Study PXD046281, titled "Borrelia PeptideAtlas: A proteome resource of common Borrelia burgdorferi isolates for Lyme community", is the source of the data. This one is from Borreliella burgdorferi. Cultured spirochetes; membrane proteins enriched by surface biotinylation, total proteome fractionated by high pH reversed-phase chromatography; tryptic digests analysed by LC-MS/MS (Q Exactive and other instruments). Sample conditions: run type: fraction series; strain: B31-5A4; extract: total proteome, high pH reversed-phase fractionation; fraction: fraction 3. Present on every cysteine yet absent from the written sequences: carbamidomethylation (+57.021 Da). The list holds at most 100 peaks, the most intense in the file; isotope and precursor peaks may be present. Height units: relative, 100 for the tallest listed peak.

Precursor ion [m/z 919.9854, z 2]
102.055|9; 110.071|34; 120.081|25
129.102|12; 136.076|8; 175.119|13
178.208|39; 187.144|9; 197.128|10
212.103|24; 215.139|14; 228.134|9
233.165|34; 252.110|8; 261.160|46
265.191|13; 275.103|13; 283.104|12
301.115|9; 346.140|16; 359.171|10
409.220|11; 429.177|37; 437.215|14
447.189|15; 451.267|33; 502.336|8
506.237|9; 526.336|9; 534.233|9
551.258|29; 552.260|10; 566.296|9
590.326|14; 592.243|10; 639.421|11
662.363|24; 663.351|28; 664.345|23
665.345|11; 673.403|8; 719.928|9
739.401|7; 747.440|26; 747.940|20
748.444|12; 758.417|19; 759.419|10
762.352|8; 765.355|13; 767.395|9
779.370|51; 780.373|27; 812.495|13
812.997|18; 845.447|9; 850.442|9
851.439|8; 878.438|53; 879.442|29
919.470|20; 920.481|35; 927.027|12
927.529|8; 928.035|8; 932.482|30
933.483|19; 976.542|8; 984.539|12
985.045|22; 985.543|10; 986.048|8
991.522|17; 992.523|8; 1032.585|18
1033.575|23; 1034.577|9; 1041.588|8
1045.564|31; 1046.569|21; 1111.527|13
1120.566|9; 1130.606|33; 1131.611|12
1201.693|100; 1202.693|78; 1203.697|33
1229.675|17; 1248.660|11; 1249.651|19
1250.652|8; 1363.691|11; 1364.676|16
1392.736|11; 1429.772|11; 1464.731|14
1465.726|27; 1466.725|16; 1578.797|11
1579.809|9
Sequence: IFITDSEGSLLPN(deam)YLR (99%)
Modified residues: deamidation on N13
Molecular formula: C84H131N19O27
Calculated mass: 1837.9462 Da
Share of listed intensity explained: 22%
Bond coverage: 10 of 15
Measured neutral mass: 1837.956 Da
Annotation: [(261.160, "b2"), (233.165, "a2"), (451.267, "y3"), (663.351, "y5"), (1465.726, "y13"), (120.081, "imm F"), (1033.575, "y9"), (664.345, "y5 M+1"), (1249.651, "y11"), (1466.725, "y13 M+1"), (1364.676, "y12"), (590.326, "b5"), (175.119, "y1"), (1578.797, "y14"), (665.345, "y5 M+2"), (1034.577, "y9 M+1"), (102.055, "imm E"), (1579.809, "y14 M+1"), (566.296, "y4"), (136.076, "imm Y"), (1250.652, "y11 M+1"), (976.542, "y8")]